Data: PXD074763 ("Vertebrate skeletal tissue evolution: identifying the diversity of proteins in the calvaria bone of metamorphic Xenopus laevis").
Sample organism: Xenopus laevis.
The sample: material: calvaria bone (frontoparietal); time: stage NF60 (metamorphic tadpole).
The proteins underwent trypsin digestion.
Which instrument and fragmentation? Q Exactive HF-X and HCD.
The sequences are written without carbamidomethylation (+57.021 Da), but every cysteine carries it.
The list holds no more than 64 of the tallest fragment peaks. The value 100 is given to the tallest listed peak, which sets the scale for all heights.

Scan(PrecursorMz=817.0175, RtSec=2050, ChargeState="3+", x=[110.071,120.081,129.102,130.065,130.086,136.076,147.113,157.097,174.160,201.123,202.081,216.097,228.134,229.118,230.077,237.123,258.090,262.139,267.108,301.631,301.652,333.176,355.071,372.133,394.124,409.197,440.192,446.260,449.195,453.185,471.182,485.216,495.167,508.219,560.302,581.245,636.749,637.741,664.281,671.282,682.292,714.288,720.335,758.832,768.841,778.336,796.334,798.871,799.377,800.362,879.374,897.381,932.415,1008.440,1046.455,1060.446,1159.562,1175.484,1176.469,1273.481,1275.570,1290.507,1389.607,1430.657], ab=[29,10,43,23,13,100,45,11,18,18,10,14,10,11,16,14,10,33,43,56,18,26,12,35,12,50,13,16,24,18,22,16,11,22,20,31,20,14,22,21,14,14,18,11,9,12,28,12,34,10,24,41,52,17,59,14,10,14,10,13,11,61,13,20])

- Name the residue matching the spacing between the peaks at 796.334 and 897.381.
  The residue matching the gap of 101.047 is threonine (T), residue mass 101.048.

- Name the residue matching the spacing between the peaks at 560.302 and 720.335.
  Between the peaks lies a gap of 160.033, matching cysteine (C) with carbamidomethylation, for which the residue mass is 160.031.

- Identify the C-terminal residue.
  K = lysine.

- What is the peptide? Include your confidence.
  HEWQTNTYDDINDPCNLADK (near certain)

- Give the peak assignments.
  imm. H: 110.071
y1-H2O: 129.102
y1-NH3: 130.086
imm. Y: 136.076
y1: 147.113
int DI-CO: 201.123
int ND-CO: 202.081
int TN: 216.097
int IN: 228.134
int DI: 229.118
int ND: 230.077
int PC: 258.090
y2: 262.139
b2: 267.108
y3: 333.176
int PCN: 372.133
int YDD: 394.124
y7^2: 409.197
b7-H2O^2: 440.192
y4: 446.260
b7^2: 449.195
b3: 453.185
int PCNL: 485.216
y5: 560.302
b4: 581.245
b10-H2O^2: 636.749
b5-H2O: 664.281
int PCNLAD: 671.282
b5: 682.292
y6: 720.335
b6: 796.334
y7-H2O: 799.377
y7-NH3: 800.362
b7-H2O: 879.374
b7: 897.381
y8: 932.415
y9: 1046.455
b8: 1060.446
b9: 1175.484
b10-NH3: 1273.481
b10: 1290.507
y12: 1389.607

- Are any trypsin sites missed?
  It has none.

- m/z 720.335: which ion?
  That peak, m/z 720.335, is y6: the last 6 residues (CNLADK), charge 1+.

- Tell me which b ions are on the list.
  b2, b3, b4, b5, b6, b7, b8, b9 and b10.